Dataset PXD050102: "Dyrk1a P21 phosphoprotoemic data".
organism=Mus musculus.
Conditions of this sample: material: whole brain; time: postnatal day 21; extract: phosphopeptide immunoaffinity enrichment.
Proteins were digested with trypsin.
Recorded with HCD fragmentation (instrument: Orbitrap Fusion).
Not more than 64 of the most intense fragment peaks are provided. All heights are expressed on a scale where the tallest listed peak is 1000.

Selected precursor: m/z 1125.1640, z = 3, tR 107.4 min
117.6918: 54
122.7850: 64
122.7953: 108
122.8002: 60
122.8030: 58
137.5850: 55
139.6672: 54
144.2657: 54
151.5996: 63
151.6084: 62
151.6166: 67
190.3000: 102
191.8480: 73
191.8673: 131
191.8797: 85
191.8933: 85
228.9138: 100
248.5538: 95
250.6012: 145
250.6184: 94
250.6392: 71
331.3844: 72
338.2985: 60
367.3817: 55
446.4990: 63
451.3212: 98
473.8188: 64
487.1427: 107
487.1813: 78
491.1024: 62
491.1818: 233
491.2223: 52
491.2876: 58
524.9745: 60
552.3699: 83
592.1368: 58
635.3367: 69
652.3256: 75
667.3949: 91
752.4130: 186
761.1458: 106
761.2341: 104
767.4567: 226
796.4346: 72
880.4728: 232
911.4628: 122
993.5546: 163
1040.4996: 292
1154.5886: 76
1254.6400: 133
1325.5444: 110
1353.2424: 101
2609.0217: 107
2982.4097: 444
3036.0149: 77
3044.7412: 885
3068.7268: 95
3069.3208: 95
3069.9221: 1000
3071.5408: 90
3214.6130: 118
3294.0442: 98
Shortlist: {"[TMTpro]-SSSSVQLMES[Phospho]S[Phospho]ESTNTTIEDEDTK[TMTpro]": "very low", "[TMTpro]-SSSSVQLMES[Phospho]SES[Phospho]TNTTIEDEDTK[TMTpro]": "very low", "[TMTpro]-SSSSVQLMESS[Phospho]ES[Phospho]TNTTIEDEDTK[TMTpro]": "very low", "[TMTpro]-SSSSVQLMES[Phospho]SEST[Phospho]NTTIEDEDTK[TMTpro]": "very low"}
Assignments under the best match:
y1	451.3212
y2	552.3699
b4-H2O	635.3367
y3	667.3949
b5	752.4130
y4	796.4346
b6	880.4728
y5	911.4628
b7	993.5546
y6	1040.4996
y8	1254.6400